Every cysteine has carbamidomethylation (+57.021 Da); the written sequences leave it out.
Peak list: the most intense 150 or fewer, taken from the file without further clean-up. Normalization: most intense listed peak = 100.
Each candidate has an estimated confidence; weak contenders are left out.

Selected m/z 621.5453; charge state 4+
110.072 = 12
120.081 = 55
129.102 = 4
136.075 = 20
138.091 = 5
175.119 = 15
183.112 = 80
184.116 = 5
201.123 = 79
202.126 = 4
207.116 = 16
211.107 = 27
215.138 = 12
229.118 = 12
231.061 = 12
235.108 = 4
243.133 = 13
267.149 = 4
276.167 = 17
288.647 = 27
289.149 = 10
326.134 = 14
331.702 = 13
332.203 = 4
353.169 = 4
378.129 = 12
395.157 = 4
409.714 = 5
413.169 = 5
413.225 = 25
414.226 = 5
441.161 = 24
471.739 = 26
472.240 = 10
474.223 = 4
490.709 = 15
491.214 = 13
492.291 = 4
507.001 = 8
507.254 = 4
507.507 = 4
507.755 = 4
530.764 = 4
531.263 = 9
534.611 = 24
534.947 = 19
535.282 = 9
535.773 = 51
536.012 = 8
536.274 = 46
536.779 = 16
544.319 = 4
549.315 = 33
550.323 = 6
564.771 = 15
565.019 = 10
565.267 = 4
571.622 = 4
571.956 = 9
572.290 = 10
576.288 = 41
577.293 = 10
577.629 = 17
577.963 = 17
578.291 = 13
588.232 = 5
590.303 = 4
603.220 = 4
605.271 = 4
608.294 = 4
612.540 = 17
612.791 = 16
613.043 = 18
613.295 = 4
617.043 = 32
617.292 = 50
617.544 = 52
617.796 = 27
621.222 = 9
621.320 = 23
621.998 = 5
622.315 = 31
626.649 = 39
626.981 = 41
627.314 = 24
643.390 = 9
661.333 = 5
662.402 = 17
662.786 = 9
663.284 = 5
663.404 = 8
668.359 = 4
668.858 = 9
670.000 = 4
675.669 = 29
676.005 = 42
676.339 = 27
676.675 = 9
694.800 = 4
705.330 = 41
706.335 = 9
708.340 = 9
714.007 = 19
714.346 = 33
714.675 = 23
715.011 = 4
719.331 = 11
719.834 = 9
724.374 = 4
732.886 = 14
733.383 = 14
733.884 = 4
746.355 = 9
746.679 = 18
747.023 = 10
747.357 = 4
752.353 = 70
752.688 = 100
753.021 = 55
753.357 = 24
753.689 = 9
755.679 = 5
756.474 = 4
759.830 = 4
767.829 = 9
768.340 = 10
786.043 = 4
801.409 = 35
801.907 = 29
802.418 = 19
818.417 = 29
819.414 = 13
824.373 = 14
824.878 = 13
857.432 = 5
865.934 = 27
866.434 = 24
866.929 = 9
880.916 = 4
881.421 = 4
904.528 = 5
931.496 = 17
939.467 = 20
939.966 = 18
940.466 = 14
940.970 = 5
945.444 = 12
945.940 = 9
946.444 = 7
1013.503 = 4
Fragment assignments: 175.12 y1+, 276.17 y2+, 413.23 y3+, 207.12 y3++, 576.29 y4+, 288.65 y4++, 705.33 y5+, 353.17 y5++, 818.42 y6+, 409.71 y6++, 931.50 y7+, 590.30 y9++, 668.36 y10++, 732.89 y11++, 801.41 y12++, 534.61 y12+++, 865.93 y13++, 577.63 y13+++, 939.47 y14++, 626.65 y14+++, 675.67 y15+++, 714.01 y16+++, 752.35 y17+++, 229.12 b2+, 724.37 y11-NH3++, 211.11 b2-H2O+, 326.13 b3-H2O+, 441.16 b4-H2O+, 588.23 b5-H2O+, 694.80 b11-NH3++, 767.83 b12-H2O++, 824.37 b13-H2O++, 880.92 b14-H2O++, 945.44 b15-H2O++, 201.12 a2+, 617.04 p-H2O++++, 617.29 p-NH3++++, 215.14 internal-LE-CO, 231.06 internal-DD, 243.13 internal-LE, 378.13 internal-DDF, 110.07 Imm-H, 120.08 Imm-F, 136.08 Imm-Y, 202.13 a2+ M+1, 289.15 y4++ M+1, 414.23 y3+ M+1, 534.95 y12+++ M+1, 535.28 y12+++ M+2, 577.29 y4+ M+1, 577.96 y13+++ M+1, 617.54 p-NH3++++ M+1, 617.80 p-NH3++++ M+2, 626.98 y14+++ M+1, 627.31 y14+++ M+2, 676.01 y15+++ M+1, 676.34 y15+++ M+2, 676.68 y15+++ M+3, 706.34 y5+ M+1, 714.35 y16+++ M+1, 714.68 y16+++ M+2, 715.01 y16+++ M+3, 733.38 y11++ M+1, 733.88 y11++ M+2, 752.69 y17+++ M+1, 753.02 y17+++ M+2, 753.36 y17+++ M+3, 801.91 y12++ M+1, 819.41 y6+ M+1, 824.88 b13-H2O++ M+1, 866.43 y13++ M+1, 866.93 y13++ M+2, 881.42 b14-H2O++ M+1, 939.97 y14++ M+1, 940.47 y14++ M+2, 940.97 y14++ M+3, 945.94 b15-H2O++ M+1, 946.44 b15-H2O++ M+2
Possible sequences:
1. EVDDFFEHERTFLLEYHTR (99%)
Theoretical neutral mass: 2482.1553 Da
Matched intensity: 68%
Cleavages seen: 16 of 18
Source protein: Sorting nexin-32 (SNX32, Q86XE0)
Position in protein: 202-220
Precursor neutral mass: 2482.152 Da
Order taken from the database: E1-V2, T11-F12

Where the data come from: The material is from Homo sapiens. The digestion used trypsin. Fragmentation technique: HCD.